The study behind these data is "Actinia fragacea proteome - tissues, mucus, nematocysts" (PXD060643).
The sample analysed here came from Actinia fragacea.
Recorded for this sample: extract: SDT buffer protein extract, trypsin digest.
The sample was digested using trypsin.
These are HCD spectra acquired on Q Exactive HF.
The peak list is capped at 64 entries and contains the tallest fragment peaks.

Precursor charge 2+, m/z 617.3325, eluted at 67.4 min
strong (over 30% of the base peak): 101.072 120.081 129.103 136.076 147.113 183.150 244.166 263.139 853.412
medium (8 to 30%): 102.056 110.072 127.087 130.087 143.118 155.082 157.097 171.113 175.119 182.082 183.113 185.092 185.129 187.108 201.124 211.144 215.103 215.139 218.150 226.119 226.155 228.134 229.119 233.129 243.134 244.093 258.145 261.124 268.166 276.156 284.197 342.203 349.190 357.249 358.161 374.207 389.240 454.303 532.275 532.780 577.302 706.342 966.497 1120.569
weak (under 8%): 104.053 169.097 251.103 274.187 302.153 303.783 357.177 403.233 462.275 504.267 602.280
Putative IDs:
1. IGPLFEDLMAK, 0.99
Modifications: none; Error: +2.4 ppm; Matched intensity: 33%; Cleavages seen: 10 of 10; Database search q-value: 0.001
Annotated peaks: 853.412 = y7, 147.113 = y1, 129.103 = y1-H2O, 120.081 = F immonium, 966.497 = y8, 706.342 = y6, 268.166 = b3, 358.161 = EDL internal, 218.150 = y2, 201.124 = y2-NH3, 171.113 = b2, 532.780 = y9 2+ isotope, 577.302 = y5, 1120.569 = y10, 143.118 = a2, 532.275 = y9 2+, 102.056 = E immonium, 349.190 = y3, 130.087 = y1-NH3, 462.275 = y4, 104.053 = M immonium, 602.280 = PLFED internal